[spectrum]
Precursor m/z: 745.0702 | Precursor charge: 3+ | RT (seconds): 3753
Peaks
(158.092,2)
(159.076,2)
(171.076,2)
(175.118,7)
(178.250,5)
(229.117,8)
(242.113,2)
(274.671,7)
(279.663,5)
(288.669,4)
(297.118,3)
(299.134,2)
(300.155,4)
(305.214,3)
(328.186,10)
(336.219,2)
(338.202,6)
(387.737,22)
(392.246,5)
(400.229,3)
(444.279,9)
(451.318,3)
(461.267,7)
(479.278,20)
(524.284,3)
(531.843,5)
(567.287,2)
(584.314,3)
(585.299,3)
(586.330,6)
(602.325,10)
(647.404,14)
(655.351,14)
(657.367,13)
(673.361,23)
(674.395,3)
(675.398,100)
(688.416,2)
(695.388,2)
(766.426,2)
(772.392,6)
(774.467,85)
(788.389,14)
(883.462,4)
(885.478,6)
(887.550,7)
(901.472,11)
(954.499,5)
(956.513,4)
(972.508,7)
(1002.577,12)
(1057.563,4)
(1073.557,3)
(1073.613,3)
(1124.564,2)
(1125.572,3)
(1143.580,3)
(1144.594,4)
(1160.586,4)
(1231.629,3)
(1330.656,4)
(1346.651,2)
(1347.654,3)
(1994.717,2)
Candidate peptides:
1) [TMTpro]-SSPVVIDASTAIDAP[Oxidation]SNLR	likely, 70%
Measured neutral mass: 2232.189 Da
Matched peaks: 175.118: y1 +R; 602.325: y5; 673.361: y6 +A; 788.389: y7 +D; 901.472: y8 +I; 972.508: y9 +A; 1073.557: y10 +T; 1160.586: y11 +S; 1231.629: y12 +A; 1346.651: y13 +D; 392.246: b1 +[TMTpro]-S; 479.278: b2 +S; 675.398: b4 +PV; 774.467: b5 +V; 887.550: b6 +I; 1002.577: b7 +D; 1073.613: b8 +A; 158.092: y1-NH3; 584.314: y5-H2O; 585.299: y5-NH3; 655.351: y6-H2O; 883.462: y8-H2O; 954.499: y9-H2O; 461.267: b2-H2O; 647.404: a4; 159.076: int. AS; 229.117: int. ID; 300.155: int. IDA; 328.186: int. VID; 305.214: whole tag; 1347.654: y13 isotope

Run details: The sample was sourced from Homo sapiens. The sample: strain: IMR-90; material: lung fibroblast culture supernatant (secretome); method: TMT multiplexed, Orbitrap Fusion Lumos; extract: tryptic peptides. The digest was prepared with trypsin.